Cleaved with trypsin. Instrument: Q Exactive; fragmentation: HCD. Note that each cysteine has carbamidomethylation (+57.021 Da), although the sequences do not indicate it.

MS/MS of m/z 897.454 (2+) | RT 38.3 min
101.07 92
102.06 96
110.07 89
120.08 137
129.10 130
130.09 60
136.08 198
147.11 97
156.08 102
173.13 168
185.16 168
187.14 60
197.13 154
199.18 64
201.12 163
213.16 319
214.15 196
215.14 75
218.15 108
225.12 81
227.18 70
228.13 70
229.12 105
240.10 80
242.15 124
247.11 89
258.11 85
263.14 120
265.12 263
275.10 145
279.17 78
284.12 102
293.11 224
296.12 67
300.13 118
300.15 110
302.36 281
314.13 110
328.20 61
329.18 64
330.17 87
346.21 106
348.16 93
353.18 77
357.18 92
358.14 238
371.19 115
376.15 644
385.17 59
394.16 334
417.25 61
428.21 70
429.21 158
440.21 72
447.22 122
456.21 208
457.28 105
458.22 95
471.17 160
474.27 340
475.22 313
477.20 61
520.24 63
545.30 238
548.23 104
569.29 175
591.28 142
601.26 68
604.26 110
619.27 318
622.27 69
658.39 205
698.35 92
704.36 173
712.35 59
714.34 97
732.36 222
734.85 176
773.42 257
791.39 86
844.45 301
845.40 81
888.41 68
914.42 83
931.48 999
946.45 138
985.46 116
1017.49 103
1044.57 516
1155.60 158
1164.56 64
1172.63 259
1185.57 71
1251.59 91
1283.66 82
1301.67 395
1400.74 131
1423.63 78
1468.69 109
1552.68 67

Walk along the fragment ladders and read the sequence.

The precursor ion at m/z 897.454 carries charge 2+, so its neutral mass is 1792.893 Da.

y ladder (C-terminus first), start = water + proton (19.018):
y1 147.11: +128.09 = K
y2 218.15: +71.04 = A
y3 346.21: +128.06 = Q
y4 417.25: +71.04 = A
y5 474.27: +57.02 = G
y6 545.30: +71.03 = A
y7 658.39: +113.09 = L/I
y8 773.42: +115.03 = D
y9 844.45: +71.03 = A
y10 931.48: +87.03 = S
y11 1044.57: +113.09 = L/I
y12 1172.63: +128.06 = Q
y13 1301.67: +129.04 = E
y14 1400.74: +99.07 = V
Subtracting the last y ion from MH+: 393.16 = a stretch of undetermined residues

Beginning at a proton (1.007), read the b ions from the N-terminus:
b2 293.11: +292.10 = a gap that fits E + Y (order open)
b3 394.16: +101.05 = T
b5 622.27: +228.11 = a gap that fits D + L/I, or E + V, or M + P (order open)

The steps fix [gap 292.10]TVEQLSADLAGAQAK, where a mass stands for residues that they leave open. Any L could be I.

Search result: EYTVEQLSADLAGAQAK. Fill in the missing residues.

292.10: EY, 292.106 by calculation
The whole peptide comes to 1792.884 Da, against 1792.893 measured.

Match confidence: confident
Identified fragments: [(147.11, "y_1"), (218.15, "y_2"), (346.21, "y_3"), (417.25, "y_4"), (474.27, "y_5"), (545.30, "y_6"), (658.39, "y_7"), (773.42, "y_8"), (844.45, "y_9"), (931.48, "y_10"), (1044.57, "y_11"), (1172.63, "y_12"), (1301.67, "y_13"), (1400.74, "y_14"), (293.11, "b_2"), (394.16, "b_3"), (622.27, "b_5"), (129.10, "y_1-H2O"), (130.09, "y_1-NH3"), (201.12, "y_2-NH3"), (328.20, "y_3-H2O"), (329.18, "y_3-NH3"), (1155.60, "y_12-NH3"), (1283.66, "y_13-H2O"), (275.10, "b_2-H2O"), (376.15, "b_3-H2O"), (475.22, "b_4-H2O"), (604.26, "b_5-H2O"), (845.40, "b_7-H2O"), (102.06, "a_1"), (265.12, "a_2"), (214.15, "internal QL-CO"), (229.12, "internal VE"), (240.10, "internal EQ-H2O"), (242.15, "internal QL"), (258.11, "internal EQ"), (300.15, "internal ADL"), (330.17, "internal TVE"), (353.18, "internal EQL-H2O"), (357.18, "internal VEQ"), (371.19, "internal EQL"), (458.22, "internal TVEQ"), (101.07, "Q immonium"), (136.08, "Y immonium")]